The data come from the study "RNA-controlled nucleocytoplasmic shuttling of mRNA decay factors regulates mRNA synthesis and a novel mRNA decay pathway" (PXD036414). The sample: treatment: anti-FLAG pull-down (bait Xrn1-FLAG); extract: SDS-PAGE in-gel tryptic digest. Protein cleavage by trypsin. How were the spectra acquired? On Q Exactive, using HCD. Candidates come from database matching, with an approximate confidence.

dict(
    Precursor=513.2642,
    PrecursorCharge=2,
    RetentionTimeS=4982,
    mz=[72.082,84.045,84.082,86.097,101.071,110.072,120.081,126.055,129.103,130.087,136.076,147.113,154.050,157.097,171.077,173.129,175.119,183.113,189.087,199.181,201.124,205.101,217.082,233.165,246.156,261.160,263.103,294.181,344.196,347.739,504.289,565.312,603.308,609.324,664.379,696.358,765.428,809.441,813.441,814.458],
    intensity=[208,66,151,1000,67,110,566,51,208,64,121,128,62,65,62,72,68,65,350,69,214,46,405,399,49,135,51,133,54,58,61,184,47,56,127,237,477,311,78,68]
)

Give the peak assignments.
147.113 → y1 +K
294.181 → y2 +F
609.324 → y5 +SLD
696.358 → y6 +S
809.441 → y7 +L
217.082 → b2 +SE
129.103 → y1-H2O
130.087 → y1-NH3
189.087 → a2
173.129 → LS-CO internal
183.113 → LS-H2O internal
201.124 → LS internal
263.103 → DF internal
84.045 → imm(E-H2O)
84.082 → imm(K-NH3)
86.097 → imm(L/I)
120.081 → imm(F)

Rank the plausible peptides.
SELSSLDFK
Reliability: 99%

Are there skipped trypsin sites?
Count: 0.

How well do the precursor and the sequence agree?
The calculated m/z is 513.2611, so the error is +6.0 ppm.